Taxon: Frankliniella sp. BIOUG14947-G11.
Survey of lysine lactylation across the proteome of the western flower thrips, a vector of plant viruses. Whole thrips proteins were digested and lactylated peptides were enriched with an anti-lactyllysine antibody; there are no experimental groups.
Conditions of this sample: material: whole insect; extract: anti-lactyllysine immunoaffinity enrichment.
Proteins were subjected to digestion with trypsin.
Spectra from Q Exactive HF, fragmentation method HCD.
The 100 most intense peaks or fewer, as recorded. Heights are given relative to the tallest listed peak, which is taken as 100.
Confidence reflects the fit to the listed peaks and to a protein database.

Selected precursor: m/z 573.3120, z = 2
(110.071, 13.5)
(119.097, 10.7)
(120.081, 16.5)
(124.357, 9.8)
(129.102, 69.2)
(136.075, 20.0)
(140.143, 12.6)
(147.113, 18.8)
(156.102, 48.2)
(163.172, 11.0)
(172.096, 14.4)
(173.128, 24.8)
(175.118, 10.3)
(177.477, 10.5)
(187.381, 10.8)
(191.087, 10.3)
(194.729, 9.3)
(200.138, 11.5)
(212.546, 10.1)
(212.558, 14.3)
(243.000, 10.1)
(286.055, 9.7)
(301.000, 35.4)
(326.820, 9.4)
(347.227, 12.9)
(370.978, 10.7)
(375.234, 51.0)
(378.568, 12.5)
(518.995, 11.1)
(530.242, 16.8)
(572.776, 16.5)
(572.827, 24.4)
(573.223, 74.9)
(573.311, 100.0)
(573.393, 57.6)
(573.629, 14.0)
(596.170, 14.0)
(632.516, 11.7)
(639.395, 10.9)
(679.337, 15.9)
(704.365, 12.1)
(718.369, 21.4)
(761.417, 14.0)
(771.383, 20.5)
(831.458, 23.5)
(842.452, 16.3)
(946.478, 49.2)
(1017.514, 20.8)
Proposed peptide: KADIDLDK[Lactyl]R [very likely, 90%]
Chemical formula: C48H84N14O18 | Monoisotopic mass: 1144.6088 Da | Precursor mass error: +0.6 ppm | Matched intensity: 29% | Bond coverage: 6 of 8 | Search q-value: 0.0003 | Observed mass: 1144.609 Da | Residues the ladder does not order: D5-D7
Annotation: y_1 at 175.118, b_2 at 200.138, y_2 at 375.234, precursor++ at 573.311, y_5 at 718.369, b_7 at 771.383, y_6 at 831.458, y_7 at 946.478, y_8 at 1017.514